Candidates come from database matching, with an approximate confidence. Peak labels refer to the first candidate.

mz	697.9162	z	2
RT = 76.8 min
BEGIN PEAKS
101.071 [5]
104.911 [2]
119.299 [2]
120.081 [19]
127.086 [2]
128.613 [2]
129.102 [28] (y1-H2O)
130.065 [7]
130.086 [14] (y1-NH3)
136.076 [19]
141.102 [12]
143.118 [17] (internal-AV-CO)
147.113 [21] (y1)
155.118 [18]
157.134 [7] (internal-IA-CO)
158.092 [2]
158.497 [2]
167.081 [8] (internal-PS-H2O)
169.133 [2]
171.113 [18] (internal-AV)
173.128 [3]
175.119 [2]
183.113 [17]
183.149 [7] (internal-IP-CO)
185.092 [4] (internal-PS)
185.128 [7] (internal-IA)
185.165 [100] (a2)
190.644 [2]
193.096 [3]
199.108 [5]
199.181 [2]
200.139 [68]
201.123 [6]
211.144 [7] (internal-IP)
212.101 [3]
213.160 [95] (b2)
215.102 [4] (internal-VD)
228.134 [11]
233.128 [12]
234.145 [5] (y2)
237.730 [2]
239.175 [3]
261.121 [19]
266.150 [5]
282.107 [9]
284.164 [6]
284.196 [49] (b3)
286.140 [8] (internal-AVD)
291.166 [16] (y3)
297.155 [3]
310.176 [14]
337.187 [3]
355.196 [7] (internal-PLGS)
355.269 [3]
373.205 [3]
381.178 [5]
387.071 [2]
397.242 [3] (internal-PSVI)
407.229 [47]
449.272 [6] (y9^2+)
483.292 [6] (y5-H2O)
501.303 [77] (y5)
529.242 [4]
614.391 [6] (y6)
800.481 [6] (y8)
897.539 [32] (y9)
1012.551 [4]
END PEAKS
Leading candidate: VIAVDPSVIPLGSK [0.99]
Molecular formula: C64H111N15O19; Intensity explained: 61%; Bond coverage: 9 of 13

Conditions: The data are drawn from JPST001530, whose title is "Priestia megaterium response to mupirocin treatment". Taxon: Priestia megaterium NBRC 15308 = ATCC 14581. Sample details: strain: NBRC 15308 (ATCC 14581). The protease used was trypsin. Acquisition instrument: Q Exactive.